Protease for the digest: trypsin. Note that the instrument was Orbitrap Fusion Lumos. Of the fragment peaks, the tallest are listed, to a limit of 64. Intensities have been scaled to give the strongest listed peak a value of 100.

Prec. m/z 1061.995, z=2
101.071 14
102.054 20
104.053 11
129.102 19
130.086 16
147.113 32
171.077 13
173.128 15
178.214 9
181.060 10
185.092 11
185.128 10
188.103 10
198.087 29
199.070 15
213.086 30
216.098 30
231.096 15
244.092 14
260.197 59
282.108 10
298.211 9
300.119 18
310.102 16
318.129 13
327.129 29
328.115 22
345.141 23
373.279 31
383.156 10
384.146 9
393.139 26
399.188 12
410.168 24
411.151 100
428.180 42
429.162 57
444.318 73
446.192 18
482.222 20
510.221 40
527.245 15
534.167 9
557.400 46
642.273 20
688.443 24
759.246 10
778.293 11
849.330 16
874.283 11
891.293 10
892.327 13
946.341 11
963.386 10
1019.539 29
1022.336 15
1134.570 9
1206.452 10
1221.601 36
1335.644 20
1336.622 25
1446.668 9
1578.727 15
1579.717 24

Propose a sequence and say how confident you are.
QSETVDQNSDSDEMLAILK
Reliability: 99%

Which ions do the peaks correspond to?
a1	101.07
E immonium	102.05
M immonium	104.05
y1-H2O	129.10
y1-NH3	130.09
y1	147.11
internal LA	185.13
a2	188.10
b2-H2O	198.09
b2-NH3	199.07
internal ET-H2O	213.09
b2	216.10
internal ET	231.10
internal DQ	244.09
y2	260.20
internal LAI	298.21
internal SET-H2O	300.12
internal SET	318.13
b3-H2O	327.13
b3-NH3	328.12
b3	345.14
y3	373.28
b4-H2O	428.18
b4-NH3	429.16
y4	444.32
b4	446.19
b5-H2O	527.25
y5	557.40
b6-H2O	642.27
y6	688.44
y9	1019.54
y10	1134.57
y11	1221.60
y12	1335.64
y13-NH3	1446.67
y14	1578.73
y14 iso1	1579.72

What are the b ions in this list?
b2, b3 and b4.